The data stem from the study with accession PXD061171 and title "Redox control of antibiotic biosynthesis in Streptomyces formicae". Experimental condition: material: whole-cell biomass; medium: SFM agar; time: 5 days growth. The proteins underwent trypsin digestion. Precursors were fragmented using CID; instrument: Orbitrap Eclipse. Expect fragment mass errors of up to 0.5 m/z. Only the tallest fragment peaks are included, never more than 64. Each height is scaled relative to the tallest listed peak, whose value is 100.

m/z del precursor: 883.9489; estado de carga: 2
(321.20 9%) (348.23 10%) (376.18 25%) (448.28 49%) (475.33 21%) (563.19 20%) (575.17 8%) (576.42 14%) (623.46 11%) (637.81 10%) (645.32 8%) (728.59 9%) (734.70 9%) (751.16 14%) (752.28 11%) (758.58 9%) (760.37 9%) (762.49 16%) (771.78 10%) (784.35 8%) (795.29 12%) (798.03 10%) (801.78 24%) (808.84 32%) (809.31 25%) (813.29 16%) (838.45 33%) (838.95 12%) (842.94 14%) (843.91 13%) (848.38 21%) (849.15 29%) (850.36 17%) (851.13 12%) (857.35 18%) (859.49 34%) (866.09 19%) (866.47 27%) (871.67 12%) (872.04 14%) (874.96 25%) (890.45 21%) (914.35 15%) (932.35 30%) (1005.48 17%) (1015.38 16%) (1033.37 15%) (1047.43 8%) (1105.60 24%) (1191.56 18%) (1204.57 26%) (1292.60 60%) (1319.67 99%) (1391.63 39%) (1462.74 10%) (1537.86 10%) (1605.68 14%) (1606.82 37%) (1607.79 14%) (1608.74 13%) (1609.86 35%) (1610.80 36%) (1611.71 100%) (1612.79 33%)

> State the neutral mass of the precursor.
The value is 1765.883 Da, the product of (m/z − 1.00728) and 2.

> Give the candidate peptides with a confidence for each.
[TMTpro]-AVTGEDEVVDLC[Carbamidomethyl]R (99%)

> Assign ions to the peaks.
y3 (448.28); y4 (563.19); y7 (890.45); y8 (1005.48); y10 (1191.56); y11 (1292.60); y12 (1391.63); b1 (376.18); b2 (475.33); b3 (576.42); b5 (762.49); b8 (1105.60); b9 (1204.57); b10 (1319.67); y5-NH3 (645.32); b6-H2O (859.49); a1 (348.23); p-H2O++ (874.96)

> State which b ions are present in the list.
b1, b2, b3, b5, b8, b9 and b10.